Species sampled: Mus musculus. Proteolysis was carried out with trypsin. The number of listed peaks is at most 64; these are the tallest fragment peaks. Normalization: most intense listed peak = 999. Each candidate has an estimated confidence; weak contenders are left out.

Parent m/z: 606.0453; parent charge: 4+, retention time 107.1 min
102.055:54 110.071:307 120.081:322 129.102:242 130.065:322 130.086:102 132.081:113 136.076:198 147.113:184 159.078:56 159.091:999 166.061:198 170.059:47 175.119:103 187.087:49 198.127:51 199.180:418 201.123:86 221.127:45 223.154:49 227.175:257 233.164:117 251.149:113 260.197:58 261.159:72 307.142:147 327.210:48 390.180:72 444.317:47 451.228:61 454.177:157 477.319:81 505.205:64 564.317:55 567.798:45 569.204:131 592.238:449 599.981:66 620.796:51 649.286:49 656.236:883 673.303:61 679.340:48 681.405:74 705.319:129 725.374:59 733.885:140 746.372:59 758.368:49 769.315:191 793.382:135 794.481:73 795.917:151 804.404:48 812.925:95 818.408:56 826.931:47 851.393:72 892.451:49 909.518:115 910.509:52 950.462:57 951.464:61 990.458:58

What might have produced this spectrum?
IIIHGFIDKGEENWLSDM(ox)C(cam)K (99%)

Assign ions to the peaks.
| m/z | ion |
|---|---|
| 102.055 | imm(E) |
| 110.071 | imm(H) |
| 120.081 | imm(F) |
| 129.102 | y1-H2O |
| 130.086 | y1-NH3 |
| 147.113 | y1 |
| 159.091 | imm(W) |
| 199.180 | a2 |
| 201.123 | LS internal |
| 223.154 | IH-CO internal |
| 227.175 | b2 |
| 233.164 | FI-CO internal |
| 251.149 | IH internal |
| 261.159 | FI internal |
| 307.142 | y2 |
| 390.180 | y3-CH4SO |
| 454.177 | y3 |
| 477.319 | b4 |
| 505.205 | y4-CH4SO |
| 569.204 | y4 |
| 592.238 | y5-CH4SO |
| 656.236 | y5 |
| 681.405 | b6 |
| 705.319 | y6-CH4SO |
| 725.374 | b13-NH3²⁺ |
| 733.885 | b13²⁺ |
| 769.315 | y6 |
| 794.481 | b7 |
| 818.408 | b14-NH3²⁺ |
| 826.931 | b14²⁺ |
| 909.518 | b8 |

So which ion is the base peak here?
m/z 159.091 represents imm(W), namely the immonium ion of tryptophan.

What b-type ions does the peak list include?
b2, b4, b6, b7, b8, b13 and b14.